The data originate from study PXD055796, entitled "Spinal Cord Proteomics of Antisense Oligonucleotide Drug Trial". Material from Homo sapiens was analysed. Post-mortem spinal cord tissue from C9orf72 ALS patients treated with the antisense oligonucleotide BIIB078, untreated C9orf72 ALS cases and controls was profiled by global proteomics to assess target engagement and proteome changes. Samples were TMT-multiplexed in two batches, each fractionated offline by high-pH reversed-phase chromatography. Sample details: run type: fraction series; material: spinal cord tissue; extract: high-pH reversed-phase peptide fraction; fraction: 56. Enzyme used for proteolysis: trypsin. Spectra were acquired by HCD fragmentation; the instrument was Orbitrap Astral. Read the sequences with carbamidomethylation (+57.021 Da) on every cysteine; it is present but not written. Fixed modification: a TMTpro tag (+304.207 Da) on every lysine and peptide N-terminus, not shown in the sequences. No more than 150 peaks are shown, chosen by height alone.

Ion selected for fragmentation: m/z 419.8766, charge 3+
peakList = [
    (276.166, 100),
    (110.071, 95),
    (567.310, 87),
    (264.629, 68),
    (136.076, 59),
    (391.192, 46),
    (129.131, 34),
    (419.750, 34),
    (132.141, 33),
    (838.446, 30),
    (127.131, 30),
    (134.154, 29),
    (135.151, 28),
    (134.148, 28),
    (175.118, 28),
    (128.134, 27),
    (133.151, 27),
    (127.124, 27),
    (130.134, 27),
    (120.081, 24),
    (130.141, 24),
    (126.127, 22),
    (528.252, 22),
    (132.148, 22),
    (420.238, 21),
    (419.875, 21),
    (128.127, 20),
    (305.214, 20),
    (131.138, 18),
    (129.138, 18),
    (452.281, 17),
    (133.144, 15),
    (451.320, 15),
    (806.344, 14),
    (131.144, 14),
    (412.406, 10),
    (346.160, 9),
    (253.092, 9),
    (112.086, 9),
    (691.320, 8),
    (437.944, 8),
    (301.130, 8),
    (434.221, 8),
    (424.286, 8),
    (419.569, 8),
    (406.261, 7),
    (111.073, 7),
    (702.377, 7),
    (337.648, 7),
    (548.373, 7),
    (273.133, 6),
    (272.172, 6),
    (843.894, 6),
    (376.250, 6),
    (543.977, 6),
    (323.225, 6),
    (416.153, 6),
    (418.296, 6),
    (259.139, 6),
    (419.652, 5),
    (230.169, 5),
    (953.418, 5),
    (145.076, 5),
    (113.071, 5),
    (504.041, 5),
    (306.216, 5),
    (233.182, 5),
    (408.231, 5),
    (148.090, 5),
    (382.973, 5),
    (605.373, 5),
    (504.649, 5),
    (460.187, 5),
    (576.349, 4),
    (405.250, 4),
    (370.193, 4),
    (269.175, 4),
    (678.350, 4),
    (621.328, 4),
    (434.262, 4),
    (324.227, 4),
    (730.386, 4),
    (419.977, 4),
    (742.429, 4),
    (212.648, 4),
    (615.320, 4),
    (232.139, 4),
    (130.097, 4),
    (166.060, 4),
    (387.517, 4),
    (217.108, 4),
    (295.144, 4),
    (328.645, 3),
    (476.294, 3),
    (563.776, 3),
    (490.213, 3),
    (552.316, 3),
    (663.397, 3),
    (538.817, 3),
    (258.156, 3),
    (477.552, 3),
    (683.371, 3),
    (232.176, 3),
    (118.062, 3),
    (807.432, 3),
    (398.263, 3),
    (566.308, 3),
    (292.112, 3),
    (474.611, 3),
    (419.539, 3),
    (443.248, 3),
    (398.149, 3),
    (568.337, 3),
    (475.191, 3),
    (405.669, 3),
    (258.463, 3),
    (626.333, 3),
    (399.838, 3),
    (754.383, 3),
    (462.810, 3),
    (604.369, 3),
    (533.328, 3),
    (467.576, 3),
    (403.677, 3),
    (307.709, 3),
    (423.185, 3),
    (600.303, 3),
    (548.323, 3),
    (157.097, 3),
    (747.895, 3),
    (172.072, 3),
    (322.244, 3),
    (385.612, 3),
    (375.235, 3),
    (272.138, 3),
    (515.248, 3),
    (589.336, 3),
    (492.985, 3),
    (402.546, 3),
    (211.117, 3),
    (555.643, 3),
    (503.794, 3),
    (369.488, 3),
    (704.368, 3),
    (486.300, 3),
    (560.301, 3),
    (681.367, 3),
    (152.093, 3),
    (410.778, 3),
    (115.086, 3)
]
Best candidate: FDYHDTR
Assignment confidence: 99%
Precursor error: -2.4 ppm
Bond coverage: 6 of 6
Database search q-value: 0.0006
Protein match: Septin-8 (SEPTIN8, Q92599)
Residues: 143-149
Organism: Homo sapiens
Order not shown by the fragments: none
Peak labels: y1 = 175.118, y2 = 276.166, y3 = 391.192, y4 = 528.252, y4 2+ = 264.629, y5 = 691.320, y5 2+ = 346.160, y6 = 806.344, y6 2+ = 403.677, b1 = 452.281, b2 = 567.310, b3 = 730.386, b4 2+ = 434.221, y2-H2O = 258.156, y2-NH3 = 259.139, y5-NH3 2+ = 337.648, a1 = 424.286, a3 = 702.377, prec 3+ = 419.875, int. HD = 253.092, int. YH-CO = 273.133, int. YH = 301.130, int. DYH = 416.153, H immonium = 110.071, R-NH3 immonium = 112.086, F immonium = 120.081, Y immonium = 136.076, cleaved tag = 305.214, tag reporter = 126.127, tag reporter = 127.124, tag reporter = 127.131, tag reporter = 128.127, tag reporter = 128.134, tag reporter = 129.131, tag reporter = 129.138, tag reporter = 130.134, tag reporter = 130.141, tag reporter = 131.138, tag reporter = 131.144, tag reporter = 132.141, tag reporter = 132.148, tag reporter = 133.144, tag reporter = 133.151, tag reporter = 134.148, tag reporter = 134.154, tag reporter = 135.151, H immonium 13C = 111.073, cleaved tag 13C = 306.216